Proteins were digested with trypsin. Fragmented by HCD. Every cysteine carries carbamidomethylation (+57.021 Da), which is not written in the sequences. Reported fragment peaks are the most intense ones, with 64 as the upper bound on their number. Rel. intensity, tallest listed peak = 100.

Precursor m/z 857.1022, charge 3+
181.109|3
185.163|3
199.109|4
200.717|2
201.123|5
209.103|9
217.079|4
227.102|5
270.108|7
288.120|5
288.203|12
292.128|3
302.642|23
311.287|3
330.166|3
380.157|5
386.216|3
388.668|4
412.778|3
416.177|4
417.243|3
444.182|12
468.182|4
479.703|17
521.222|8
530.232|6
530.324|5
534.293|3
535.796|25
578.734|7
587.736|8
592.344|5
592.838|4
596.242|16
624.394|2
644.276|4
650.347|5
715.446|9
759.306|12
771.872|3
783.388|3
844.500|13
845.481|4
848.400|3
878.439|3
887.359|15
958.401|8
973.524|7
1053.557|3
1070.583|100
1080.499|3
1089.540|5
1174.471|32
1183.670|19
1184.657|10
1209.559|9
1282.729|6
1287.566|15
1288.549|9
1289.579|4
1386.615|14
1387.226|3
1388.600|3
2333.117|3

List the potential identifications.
{"HASGDQYQATDLVIPEEGKLELR": "99%"}

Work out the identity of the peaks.
288.20 (y2) | 417.24 (y3) | 530.32 (y4) | 715.45 (y6) | 844.50 (y7) | 973.52 (y8) | 1070.58 (y9) | 535.80 (y9++) | 1183.67 (y10) | 592.34 (y10++) | 1282.73 (y11) | 209.10 (b2) | 468.18 (b5) | 596.24 (b6) | 759.31 (b7) | 380.16 (b7++) | 887.36 (b8) | 444.18 (b8++) | 958.40 (b9) | 479.70 (b9++) | 530.23 (b10++) | 1174.47 (b11) | 587.74 (b11++) | 1287.57 (b12) | 644.28 (b12++) | 1386.62 (b13) | 1053.56 (y9-NH3) | 521.22 (b10-H2O++) | 578.73 (b11-H2O++) | 181.11 (a2) | 199.11 (internal PE-CO) | 217.08 (internal TD) | 227.10 (internal PE) | 270.11 (internal ATD-H2O) | 288.12 (internal ATD) | 292.13 (internal QY) | 330.17 (internal TDL) | 416.18 (internal QATD)

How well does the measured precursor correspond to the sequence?
The mass error is +1.1 ppm, as the calculated m/z is 857.1013.

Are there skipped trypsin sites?
1, after K19.